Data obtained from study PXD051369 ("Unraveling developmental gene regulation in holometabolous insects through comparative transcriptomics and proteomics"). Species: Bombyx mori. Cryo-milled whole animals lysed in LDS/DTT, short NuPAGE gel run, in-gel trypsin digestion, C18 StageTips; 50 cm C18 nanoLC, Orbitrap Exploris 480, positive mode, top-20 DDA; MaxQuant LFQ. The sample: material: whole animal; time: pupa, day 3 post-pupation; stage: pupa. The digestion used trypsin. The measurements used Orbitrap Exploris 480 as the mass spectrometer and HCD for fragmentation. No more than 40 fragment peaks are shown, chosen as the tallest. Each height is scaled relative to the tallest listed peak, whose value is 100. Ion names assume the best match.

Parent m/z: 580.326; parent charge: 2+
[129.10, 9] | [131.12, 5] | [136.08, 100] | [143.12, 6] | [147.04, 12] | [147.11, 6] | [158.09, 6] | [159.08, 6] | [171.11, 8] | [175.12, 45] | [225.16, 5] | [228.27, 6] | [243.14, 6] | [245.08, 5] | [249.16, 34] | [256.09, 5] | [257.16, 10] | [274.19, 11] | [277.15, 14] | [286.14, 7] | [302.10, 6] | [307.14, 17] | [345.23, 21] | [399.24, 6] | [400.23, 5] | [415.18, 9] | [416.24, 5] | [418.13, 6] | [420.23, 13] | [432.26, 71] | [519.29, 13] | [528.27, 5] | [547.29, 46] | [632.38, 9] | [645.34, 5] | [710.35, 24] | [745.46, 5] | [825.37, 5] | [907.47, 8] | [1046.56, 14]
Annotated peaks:
| m/z | ion |
|---|---|
| 147.11 | y1 |
| 307.14 | y2 |
| 420.23 | y3 |
| 519.29 | y4 |
| 632.38 | y5 |
| 745.46 | y6 |
| 1046.56 | y9 |
| 171.11 | b2 |
| 286.14 | b3 |
| 415.18 | b4 |
| 528.27 | b5 |
| 129.10 | y1-H2O |
| 143.12 | a2 |
Peptide matches:
1. IGDELIVLC[Carbamidomethyl]K | secure
Theoretical neutral mass: 1158.6318 Da
Explained intensity: 20%
Backbone bonds with an ion: 9 of 9
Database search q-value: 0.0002
Precursor neutral mass: 1158.637 Da